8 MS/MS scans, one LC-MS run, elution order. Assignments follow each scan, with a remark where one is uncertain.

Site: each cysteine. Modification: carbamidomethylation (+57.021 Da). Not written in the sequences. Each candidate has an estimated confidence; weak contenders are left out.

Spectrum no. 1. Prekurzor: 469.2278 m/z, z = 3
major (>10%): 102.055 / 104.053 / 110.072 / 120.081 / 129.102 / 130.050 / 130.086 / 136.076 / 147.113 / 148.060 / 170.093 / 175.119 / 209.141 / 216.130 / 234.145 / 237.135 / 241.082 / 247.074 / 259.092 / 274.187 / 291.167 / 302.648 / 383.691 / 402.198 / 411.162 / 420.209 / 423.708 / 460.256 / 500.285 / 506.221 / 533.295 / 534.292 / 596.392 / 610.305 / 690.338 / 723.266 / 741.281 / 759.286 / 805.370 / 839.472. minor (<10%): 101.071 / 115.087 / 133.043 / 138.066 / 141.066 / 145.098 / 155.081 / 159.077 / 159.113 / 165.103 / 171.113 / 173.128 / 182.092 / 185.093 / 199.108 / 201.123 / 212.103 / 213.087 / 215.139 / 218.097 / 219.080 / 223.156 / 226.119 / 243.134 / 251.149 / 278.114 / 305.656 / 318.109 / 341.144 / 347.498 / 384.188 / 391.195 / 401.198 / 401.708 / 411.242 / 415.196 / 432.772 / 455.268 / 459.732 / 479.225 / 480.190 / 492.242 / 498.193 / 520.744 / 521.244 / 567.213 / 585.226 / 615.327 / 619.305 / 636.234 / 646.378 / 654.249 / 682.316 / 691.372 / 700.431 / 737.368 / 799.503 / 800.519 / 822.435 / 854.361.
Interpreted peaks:
m/z 147.113: y1 +K
m/z 234.145: y2 +S
m/z 291.167: y3 +G
m/z 420.209: y4 +E
m/z 533.295: y5 +L
m/z 646.378: y6 +L
m/z 411.162: b4
m/z 498.193: b5 +S
m/z 585.226: b6 +S
m/z 759.286: b8 +SS
m/z 129.102: y1-H2O
m/z 130.086: y1-NH3
m/z 402.198: y4-H2O
m/z 567.213: b6-H2O
m/z 654.249: b7-H2O
m/z 741.281: b8-H2O
m/z 854.361: b9-H2O
m/z 102.055: immonium E
m/z 110.072: immonium H
Top hit: SGEHSSSSLLEGSK as its M+1 isotope - secure
Calculated mass: 1403.6529 Da
Protein's organism: Echinococcus multilocularis

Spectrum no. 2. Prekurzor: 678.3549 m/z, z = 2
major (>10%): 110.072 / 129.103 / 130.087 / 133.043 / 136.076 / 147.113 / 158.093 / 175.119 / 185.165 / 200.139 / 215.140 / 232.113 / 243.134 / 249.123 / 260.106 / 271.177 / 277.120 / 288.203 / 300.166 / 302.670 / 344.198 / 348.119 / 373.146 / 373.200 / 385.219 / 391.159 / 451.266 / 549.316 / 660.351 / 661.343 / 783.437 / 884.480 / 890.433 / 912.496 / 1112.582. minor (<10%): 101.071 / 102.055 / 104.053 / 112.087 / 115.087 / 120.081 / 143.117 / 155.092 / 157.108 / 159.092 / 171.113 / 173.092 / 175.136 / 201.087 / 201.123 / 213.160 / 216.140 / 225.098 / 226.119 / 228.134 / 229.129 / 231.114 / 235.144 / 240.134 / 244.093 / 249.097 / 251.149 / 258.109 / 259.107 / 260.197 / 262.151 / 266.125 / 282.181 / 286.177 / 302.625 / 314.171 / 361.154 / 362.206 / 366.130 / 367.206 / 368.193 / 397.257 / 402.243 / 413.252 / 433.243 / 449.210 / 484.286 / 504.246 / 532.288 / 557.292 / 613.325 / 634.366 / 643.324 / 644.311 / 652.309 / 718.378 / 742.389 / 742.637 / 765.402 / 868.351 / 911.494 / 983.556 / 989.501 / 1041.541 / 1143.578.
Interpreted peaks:
m/z 147.113: y1 +K
m/z 260.197: y2 +L
m/z 397.257: y3 +H
m/z 484.286: y4 +S
m/z 911.494: y8
m/z 243.134: b2 +LE
m/z 314.171: b3 +A
m/z 613.325: b6 +EGL
m/z 129.103: y1-H2O
m/z 130.087: y1-NH3
m/z 215.140: a2
m/z 286.177: a3
m/z 101.071: immonium Q
m/z 102.055: immonium E
m/z 110.072: immonium H
m/z 912.496: y8 isotope
Top hit: LEAEGLQESHLK as its M+2 isotope - favoured

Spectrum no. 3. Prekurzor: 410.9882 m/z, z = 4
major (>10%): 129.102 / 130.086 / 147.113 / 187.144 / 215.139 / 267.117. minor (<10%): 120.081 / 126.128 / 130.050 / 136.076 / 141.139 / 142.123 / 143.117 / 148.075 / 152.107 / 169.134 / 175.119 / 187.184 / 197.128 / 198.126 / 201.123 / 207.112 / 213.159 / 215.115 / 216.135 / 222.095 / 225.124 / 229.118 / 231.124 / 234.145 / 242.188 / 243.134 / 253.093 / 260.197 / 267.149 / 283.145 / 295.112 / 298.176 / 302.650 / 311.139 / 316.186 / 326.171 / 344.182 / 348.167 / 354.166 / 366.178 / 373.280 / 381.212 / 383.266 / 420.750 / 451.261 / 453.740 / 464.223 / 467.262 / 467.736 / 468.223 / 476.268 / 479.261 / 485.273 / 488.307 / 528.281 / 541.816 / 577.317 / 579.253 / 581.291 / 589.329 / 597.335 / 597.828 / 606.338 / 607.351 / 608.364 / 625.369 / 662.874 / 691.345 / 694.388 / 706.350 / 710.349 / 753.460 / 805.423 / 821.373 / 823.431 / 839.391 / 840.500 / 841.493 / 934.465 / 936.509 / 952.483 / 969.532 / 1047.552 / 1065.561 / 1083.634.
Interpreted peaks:
m/z 147.113: y1 +K
m/z 260.197: y2 +L
m/z 373.280: y3 +L
m/z 187.144: y3^2
m/z 488.307: y4 +D
m/z 625.369: y5 +H
m/z 753.460: y6 +K
m/z 840.500: y7 +S
m/z 420.750: y7^2
m/z 969.532: y8 +E
m/z 485.273: y8^2
m/z 541.816: y9^2 +L
m/z 606.338: y10^2 +E
m/z 662.874: y11^2 +L
m/z 215.139: b2 +TL
m/z 316.186: b3 +T
m/z 129.102: y1-H2O
m/z 130.086: y1-NH3
m/z 242.188: y2-H2O
m/z 607.351: y5-H2O
m/z 476.268: y8-H2O^2
m/z 597.335: y10-H2O^2
m/z 597.828: y10-NH3^2
m/z 197.128: b2-H2O
m/z 298.176: b3-H2O
m/z 201.123: internal-DL-CO
m/z 216.135: internal-SK
m/z 225.124: internal-LE-H2O
m/z 229.118: internal-DL
m/z 243.134: internal-LE
m/z 253.093: internal-HD
m/z 326.171: internal-TLE-H2O
m/z 344.182: internal-TLE
m/z 366.178: internal-HDL
m/z 468.223: internal-SKHD
m/z 479.261: internal-HDLL
Top hit: TLTLELESKHDLLK as its M+1 isotope - secure
Calculated mass: 1638.9192 Da
Protein's organism: Echinococcus multilocularis

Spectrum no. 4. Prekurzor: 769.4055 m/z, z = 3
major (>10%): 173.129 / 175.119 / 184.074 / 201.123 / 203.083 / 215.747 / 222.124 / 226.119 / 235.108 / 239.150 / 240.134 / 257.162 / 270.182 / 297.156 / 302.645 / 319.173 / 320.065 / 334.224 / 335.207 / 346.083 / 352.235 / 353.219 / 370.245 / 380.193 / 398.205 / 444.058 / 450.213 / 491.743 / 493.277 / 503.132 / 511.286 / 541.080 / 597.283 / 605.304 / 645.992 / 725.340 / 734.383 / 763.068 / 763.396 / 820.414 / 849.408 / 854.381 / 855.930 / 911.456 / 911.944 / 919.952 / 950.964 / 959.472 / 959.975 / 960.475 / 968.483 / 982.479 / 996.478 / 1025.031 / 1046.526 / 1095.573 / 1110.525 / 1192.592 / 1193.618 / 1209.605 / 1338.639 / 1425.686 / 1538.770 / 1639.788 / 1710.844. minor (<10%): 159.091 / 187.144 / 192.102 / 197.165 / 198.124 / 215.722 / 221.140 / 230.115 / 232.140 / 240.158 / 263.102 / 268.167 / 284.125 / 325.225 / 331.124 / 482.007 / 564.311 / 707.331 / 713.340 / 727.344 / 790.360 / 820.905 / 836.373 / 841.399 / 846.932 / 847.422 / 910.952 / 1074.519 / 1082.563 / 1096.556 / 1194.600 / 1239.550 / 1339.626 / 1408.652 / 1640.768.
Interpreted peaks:
m/z 175.119: y1 +R
m/z 232.140: y2 +G
m/z 319.173: y3 +S
m/z 450.213: y4 +M
m/z 597.283: y5 +F
m/z 725.340: y6 +Q
m/z 854.381: y7 +E
m/z 982.479: y8 +K
m/z 491.743: y8^2
m/z 1095.573: y9 +L
m/z 1209.605: y10 +N
m/z 605.304: y10^2
m/z 1338.639: y11 +E
m/z 1425.686: y12 +S
m/z 713.340: y12^2
m/z 1538.770: y13 +L
m/z 1639.788: y14 +T
m/z 820.414: y14^2
m/z 1710.844: y15 +A
m/z 855.930: y15^2
m/z 919.952: y16^2 +Q
m/z 968.483: y17^2 +P
m/z 645.992: y17^3
m/z 1025.031: y18^2 +L
m/z 257.162: b2 +QK
m/z 370.245: b3 +L
m/z 707.331: y6-H2O
m/z 836.373: y7-H2O
m/z 1192.592: y10-NH3
m/z 1408.652: y12-NH3
m/z 846.932: y15-H2O^2
m/z 847.422: y15-NH3^2
m/z 910.952: y16-H2O^2
m/z 911.456: y16-NH3^2
m/z 959.472: y17-H2O^2
m/z 959.975: y17-NH3^2
m/z 239.150: b2-H2O
m/z 240.134: b2-NH3
m/z 352.235: b3-H2O
m/z 353.219: b3-NH3
m/z 1193.618: b11-NH3
m/z 763.068: precursor-H2O^3
m/z 763.396: precursor-NH3^3
m/z 173.129: internal-LS-CO
m/z 198.124: internal-PQ-CO
m/z 201.123: internal-LS
m/z 226.119: internal-PQ
m/z 297.156: internal-PQA
m/z 331.124: internal-SEN
m/z 398.205: internal-PQAT
m/z 511.286: internal-PQATL
m/z 960.475: y17-NH3^2 isotope
Top hit: QKLPQATLSENLKEQFMSGR as its M+1 isotope - secure
Calculated mass: 2304.1896 Da
Protein's organism: Echinococcus multilocularis

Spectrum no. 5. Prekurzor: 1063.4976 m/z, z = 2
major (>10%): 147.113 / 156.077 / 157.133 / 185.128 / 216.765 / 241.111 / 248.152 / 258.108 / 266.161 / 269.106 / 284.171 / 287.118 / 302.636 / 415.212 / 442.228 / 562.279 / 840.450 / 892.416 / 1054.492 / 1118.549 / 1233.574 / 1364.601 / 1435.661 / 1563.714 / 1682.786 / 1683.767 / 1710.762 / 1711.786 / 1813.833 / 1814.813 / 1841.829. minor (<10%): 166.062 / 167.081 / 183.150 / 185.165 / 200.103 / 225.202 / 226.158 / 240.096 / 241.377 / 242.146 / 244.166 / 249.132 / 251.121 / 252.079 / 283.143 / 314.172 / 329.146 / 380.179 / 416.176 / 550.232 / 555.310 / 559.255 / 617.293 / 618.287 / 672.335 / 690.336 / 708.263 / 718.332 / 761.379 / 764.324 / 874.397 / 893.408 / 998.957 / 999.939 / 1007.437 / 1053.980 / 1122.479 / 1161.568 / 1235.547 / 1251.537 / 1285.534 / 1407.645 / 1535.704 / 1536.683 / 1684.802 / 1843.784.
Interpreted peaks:
m/z 147.113: y1 +K
m/z 284.171: y2 +H
m/z 415.212: y3 +M
m/z 562.279: y4 +F
m/z 690.336: y5 +Q
m/z 761.379: y6 +A
m/z 892.416: y7 +M
m/z 1007.437: y8 +D
m/z 1122.479: y9 +D
m/z 1285.534: y10 +Y
m/z 1683.767: y13 +IER
m/z 185.128: b2 +LA
m/z 314.172: b3 +E
m/z 442.228: b4 +Q
m/z 555.310: b5 +I
m/z 840.450: b7 +ER
m/z 1118.549: b9 +YD
m/z 1233.574: b10 +D
m/z 617.293: b10^2
m/z 1364.601: b11 +M
m/z 1435.661: b12 +A
m/z 718.332: b12^2
m/z 1563.714: b13 +Q
m/z 1710.762: b14 +F
m/z 1841.829: b15 +M
m/z 266.161: y2-H2O
m/z 157.133: a2
m/z 1682.786: a14
m/z 1813.833: a15
m/z 1053.980: precursor-H2O^2
m/z 1054.492: precursor-NH3^2
m/z 200.103: internal-AQ
m/z 240.096: internal-EQ-H2O
m/z 241.111: internal-MH-CO
m/z 258.108: internal-EQ
m/z 269.106: internal-MH
m/z 329.146: internal-AEQ
m/z 416.176: internal-FMH
Top hit: LAEQIERYDDMAQFMHK as its M+1 isotope - secure
Calculated mass: 2123.9768 Da
Protein's organism: Echinococcus multilocularis

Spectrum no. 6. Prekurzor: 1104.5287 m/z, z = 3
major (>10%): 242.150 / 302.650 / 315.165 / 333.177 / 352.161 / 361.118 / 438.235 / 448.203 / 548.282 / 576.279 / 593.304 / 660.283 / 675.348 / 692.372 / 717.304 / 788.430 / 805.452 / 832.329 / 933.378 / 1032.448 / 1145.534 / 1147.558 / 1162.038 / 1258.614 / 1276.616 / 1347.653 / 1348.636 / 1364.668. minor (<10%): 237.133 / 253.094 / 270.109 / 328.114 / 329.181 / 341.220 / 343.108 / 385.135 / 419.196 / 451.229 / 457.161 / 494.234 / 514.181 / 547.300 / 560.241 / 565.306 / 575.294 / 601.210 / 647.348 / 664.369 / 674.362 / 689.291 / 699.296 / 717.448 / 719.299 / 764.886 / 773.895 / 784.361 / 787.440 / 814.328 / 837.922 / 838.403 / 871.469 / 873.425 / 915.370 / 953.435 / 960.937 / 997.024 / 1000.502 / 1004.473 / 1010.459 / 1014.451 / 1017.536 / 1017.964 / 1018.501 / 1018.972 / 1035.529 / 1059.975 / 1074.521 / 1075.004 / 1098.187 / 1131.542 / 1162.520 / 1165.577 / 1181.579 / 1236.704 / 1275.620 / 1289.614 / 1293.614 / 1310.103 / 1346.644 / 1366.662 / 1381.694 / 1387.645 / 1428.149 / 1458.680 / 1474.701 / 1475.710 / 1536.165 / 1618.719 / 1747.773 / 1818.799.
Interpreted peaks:
m/z 333.177: y3 +EGK
m/z 448.203: y4 +D
m/z 660.283: y6 +PD
m/z 717.304: y7 +G
m/z 832.329: y8 +D
m/z 933.378: y9 +T
m/z 1032.448: y10 +V
m/z 1145.534: y11 +L
m/z 1258.614: y12 +I
m/z 1387.645: y13 +E
m/z 1458.680: y14 +A
m/z 1618.719: y15 +C
m/z 1747.773: y16 +E
m/z 1818.799: y17 +A
m/z 1310.103: y24^2
m/z 1428.149: y26^2 +HV
m/z 242.150: b2 +QL
m/z 341.220: b3 +V
m/z 593.304: b5 +DH
m/z 692.372: b6 +V
m/z 805.452: b7 +L
m/z 1293.614: b11
m/z 1364.668: b12 +A
m/z 315.165: y3-H2O
m/z 699.296: y7-H2O
m/z 814.328: y8-H2O
m/z 915.370: y9-H2O
m/z 438.235: b4-H2O
m/z 575.294: b5-H2O
m/z 576.279: b5-NH3
m/z 674.362: b6-H2O
m/z 675.348: b6-NH3
m/z 787.440: b7-H2O
m/z 788.430: b7-NH3
m/z 1017.536: b9-H2O
m/z 1147.558: b10-NH3
m/z 1275.620: b11-H2O
m/z 1276.616: b11-NH3
m/z 1346.644: b12-H2O
m/z 1347.653: b12-NH3
m/z 773.895: b14-NH3^2
m/z 837.922: b15-H2O^2
m/z 838.403: b15-NH3^2
m/z 1017.964: b18-H2O^2
m/z 1074.521: b19-H2O^2
m/z 1075.004: b19-NH3^2
m/z 1131.542: b20-NH3^2
m/z 565.306: a5
m/z 1098.187: precursor-H2O^3
m/z 237.133: internal-HV
m/z 253.094: internal-DH
m/z 270.109: internal-DGP
m/z 328.114: internal-PDD
m/z 329.181: internal-EAK
m/z 343.108: internal-AEC-H2O
m/z 352.161: internal-VDH
m/z 361.118: internal-AEC
m/z 385.135: internal-DGPD
m/z 451.229: internal-VDHV
m/z 514.181: internal-PDDEG
Top hit: QLVDHVLTEEEAKAECAEILVTDGPDDEGK as its M+1 isotope - secure
Calculated mass: 3309.5558 Da
Protein's organism: Echinococcus multilocularis

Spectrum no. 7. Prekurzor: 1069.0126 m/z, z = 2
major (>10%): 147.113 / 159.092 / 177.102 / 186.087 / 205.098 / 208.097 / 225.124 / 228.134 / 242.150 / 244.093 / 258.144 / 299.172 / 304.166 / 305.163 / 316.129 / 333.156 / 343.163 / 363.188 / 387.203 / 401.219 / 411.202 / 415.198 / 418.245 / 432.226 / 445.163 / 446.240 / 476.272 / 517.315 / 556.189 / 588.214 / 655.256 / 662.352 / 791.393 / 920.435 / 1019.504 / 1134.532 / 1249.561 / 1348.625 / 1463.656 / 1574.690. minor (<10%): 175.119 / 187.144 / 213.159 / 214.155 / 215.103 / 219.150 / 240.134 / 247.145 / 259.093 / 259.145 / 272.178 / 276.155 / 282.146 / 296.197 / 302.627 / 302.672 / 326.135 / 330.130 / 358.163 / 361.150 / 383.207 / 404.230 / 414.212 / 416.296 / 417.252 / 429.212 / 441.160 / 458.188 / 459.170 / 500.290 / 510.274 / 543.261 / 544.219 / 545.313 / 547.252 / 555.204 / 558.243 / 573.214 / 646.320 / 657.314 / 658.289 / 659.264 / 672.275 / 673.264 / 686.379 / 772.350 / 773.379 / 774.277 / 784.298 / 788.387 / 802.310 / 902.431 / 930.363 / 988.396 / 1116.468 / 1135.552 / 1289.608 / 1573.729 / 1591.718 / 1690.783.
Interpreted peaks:
m/z 147.113: y1 +K
m/z 276.155: y2 +E
m/z 363.188: y3 +S
m/z 476.272: y4 +I
m/z 662.352: y5 +W
m/z 791.393: y6 +E
m/z 920.435: y7 +E
m/z 1019.504: y8 +V
m/z 1134.532: y9 +D
m/z 1249.561: y10 +D
m/z 1348.625: y11 +V
m/z 1463.656: y12 +D
m/z 1591.718: y13 +Q
m/z 1690.783: y14 +V
m/z 242.150: b2 +LQ
m/z 299.172: b3 +G
m/z 446.240: b4 +F
m/z 545.313: b5 +V
m/z 788.387: b7 +QD
m/z 258.144: y2-H2O
m/z 773.379: y6-H2O
m/z 902.431: y7-H2O
m/z 1574.690: y13-NH3
m/z 225.124: b2-NH3
m/z 282.146: b3-NH3
m/z 429.212: b4-NH3
m/z 214.155: a2
m/z 418.245: a4
m/z 517.315: a5
m/z 177.102: internal-GF-CO
m/z 186.087: internal-QG
m/z 205.098: internal-GF
m/z 215.103: internal-DV
m/z 219.150: internal-FV-CO
m/z 228.134: internal-VQ
m/z 244.093: internal-QD
m/z 247.145: internal-FV
m/z 259.093: internal-EE
m/z 304.166: internal-GFV
m/z 316.129: internal-EW
m/z 330.130: internal-DVD
m/z 333.156: internal-QGF
m/z 343.163: internal-VQD
m/z 358.163: internal-VEE
m/z 387.203: internal-WIS
m/z 432.226: internal-QGFV
m/z 458.188: internal-QDVD
m/z 459.170: internal-DDVE
m/z 159.092: immonium W
Top hit: LQGFVQDVDDVEEWISEK as its M+1 isotope - secure
Calculated mass: 2135.0059 Da
Protein's organism: Echinococcus multilocularis

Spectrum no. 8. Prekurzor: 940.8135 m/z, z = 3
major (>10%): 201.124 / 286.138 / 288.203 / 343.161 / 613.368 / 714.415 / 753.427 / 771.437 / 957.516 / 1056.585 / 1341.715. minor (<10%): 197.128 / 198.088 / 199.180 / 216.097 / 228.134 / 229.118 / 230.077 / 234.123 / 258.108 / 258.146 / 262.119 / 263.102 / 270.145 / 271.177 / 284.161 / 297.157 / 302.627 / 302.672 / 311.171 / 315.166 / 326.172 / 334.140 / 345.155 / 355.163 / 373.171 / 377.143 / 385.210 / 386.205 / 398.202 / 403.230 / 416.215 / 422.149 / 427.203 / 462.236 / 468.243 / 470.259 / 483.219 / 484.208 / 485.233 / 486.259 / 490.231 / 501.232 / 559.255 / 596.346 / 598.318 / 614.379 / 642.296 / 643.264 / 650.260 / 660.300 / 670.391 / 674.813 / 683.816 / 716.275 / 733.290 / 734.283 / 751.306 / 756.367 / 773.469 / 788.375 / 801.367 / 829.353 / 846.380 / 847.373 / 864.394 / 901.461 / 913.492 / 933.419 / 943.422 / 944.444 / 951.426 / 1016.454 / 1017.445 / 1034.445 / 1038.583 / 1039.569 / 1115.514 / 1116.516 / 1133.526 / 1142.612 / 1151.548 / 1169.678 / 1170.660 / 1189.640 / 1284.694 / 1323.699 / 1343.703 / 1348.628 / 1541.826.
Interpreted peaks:
m/z 288.203: y2 +LR
m/z 403.230: y3 +D
m/z 613.368: y5 +PL
m/z 714.415: y6 +T
m/z 771.437: y7 +G
m/z 957.516: y8 +W
m/z 1056.585: y9 +V
m/z 1169.678: y10 +I
m/z 1284.694: y11 +D
m/z 1341.715: y12 +G
m/z 1541.826: y14 +SI
m/z 229.118: b2 +LD
m/z 343.161: b3 +N
m/z 490.231: b4 +F
m/z 650.260: b5 +C
m/z 751.306: b6 +T
m/z 864.394: b7 +L
m/z 951.426: b8 +S
m/z 1151.548: b10 +TV
m/z 271.177: y2-NH3
m/z 386.205: y3-NH3
m/z 596.346: y5-NH3
m/z 753.427: y7-H2O
m/z 470.259: y8-H2O^2
m/z 1038.583: y9-H2O
m/z 1039.569: y9-NH3
m/z 1323.699: y12-H2O
m/z 733.290: b6-H2O
m/z 734.283: b6-NH3
m/z 846.380: b7-H2O
m/z 847.373: b7-NH3
m/z 933.419: b8-H2O
m/z 1133.526: b10-H2O
m/z 1348.628: b12-H2O
m/z 201.124: a2
m/z 315.166: a3
m/z 462.236: a4
m/z 198.088: internal-QS-H2O
m/z 216.097: internal-QS
m/z 228.134: internal-VQ
m/z 230.077: internal-DN
m/z 234.123: internal-NF-CO
m/z 258.146: internal-SIG
m/z 262.119: internal-NF
m/z 286.138: internal-IGD
m/z 326.172: internal-PLD
m/z 345.155: internal-WGT
m/z 373.171: internal-SIGD
m/z 377.143: internal-DNF
m/z 385.210: internal-GDIV
m/z 416.215: internal-STVQ
m/z 422.149: internal-NFC
Top hit: LDNFCTLSTVQSIGDIVWGTPLDLR - favoured

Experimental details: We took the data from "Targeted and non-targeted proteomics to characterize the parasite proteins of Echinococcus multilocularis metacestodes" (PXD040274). The sample originates from Echinococcus multilocularis. Digest: trypsin. Frag. method: HCD.